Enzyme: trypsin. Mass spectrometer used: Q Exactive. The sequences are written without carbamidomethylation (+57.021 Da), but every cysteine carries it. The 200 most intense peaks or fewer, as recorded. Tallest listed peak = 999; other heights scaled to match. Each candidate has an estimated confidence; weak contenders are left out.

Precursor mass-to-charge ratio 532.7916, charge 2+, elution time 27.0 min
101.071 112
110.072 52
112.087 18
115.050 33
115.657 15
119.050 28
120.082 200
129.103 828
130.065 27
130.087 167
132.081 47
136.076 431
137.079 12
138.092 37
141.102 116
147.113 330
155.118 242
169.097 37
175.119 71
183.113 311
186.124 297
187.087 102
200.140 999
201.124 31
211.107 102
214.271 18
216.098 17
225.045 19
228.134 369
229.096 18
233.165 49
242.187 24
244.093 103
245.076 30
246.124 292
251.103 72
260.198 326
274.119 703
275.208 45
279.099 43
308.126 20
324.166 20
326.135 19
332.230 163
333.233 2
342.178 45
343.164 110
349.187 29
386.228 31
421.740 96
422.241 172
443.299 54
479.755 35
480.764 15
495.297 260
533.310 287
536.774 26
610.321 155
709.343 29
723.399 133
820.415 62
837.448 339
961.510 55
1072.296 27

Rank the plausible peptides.
NLNIDYGKK - 0.99

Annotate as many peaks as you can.
129.103 y_1-H2O | 130.087 y_1-NH3 | 136.076 imm. Y | 137.079 imm. Y iso1 | 147.113 y_1 | 186.124 GK internal | 200.140 a_2 | 211.107 b_2-NH3 | 228.134 b_2 | 251.103 DY-CO internal | 275.208 y_2 | 279.099 DY internal | 324.166 b_3-H2O | 332.230 y_3 | 333.233 y_3 iso1 | 342.178 b_3 | 343.164 NID internal | 349.187 YGK internal | 495.297 y_4 | 610.321 y_5 | 723.399 y_6 | 820.415 y_7-NH3 | 837.448 y_7